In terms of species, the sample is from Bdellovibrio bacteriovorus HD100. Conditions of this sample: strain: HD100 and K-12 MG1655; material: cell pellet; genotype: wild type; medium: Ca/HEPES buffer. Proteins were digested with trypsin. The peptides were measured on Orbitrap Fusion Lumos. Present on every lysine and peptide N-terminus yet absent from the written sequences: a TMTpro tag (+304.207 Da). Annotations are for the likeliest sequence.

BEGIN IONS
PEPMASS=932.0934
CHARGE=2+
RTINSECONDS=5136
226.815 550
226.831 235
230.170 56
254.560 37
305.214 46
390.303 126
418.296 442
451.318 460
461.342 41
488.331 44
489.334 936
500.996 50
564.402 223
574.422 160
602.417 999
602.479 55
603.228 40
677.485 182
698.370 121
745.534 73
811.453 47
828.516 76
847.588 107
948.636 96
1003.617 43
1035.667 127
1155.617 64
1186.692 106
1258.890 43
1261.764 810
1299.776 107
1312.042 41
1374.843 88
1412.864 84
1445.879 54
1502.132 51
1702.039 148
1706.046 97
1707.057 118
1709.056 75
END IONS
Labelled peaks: whole tag (305.214), a1 (390.303), b1 (418.296), y1 (451.318), a2 (461.342), b2 (489.334), y2 (564.402), a3 (574.422), b3 (602.417), y3 (677.485), b5 (828.516), y5 (847.588), y6 (948.636), y7 (1035.667), b9 (1186.692), y9 (1261.764), b10 (1299.776), y10 (1374.843), b11 (1412.864), y11 (1445.879)
Best match: LAIPESTGLLIK
How sure: very strong
Modified residues: only the fixed ones; Precursor error: -0.8 ppm; Explained intensity: 73%; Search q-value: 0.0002; Source protein: Uncharacterized protein (Bd2680, Q6MJT8); Neutral mass: 1862.172 Da; Order taken from the database: P4-E5, G8-L9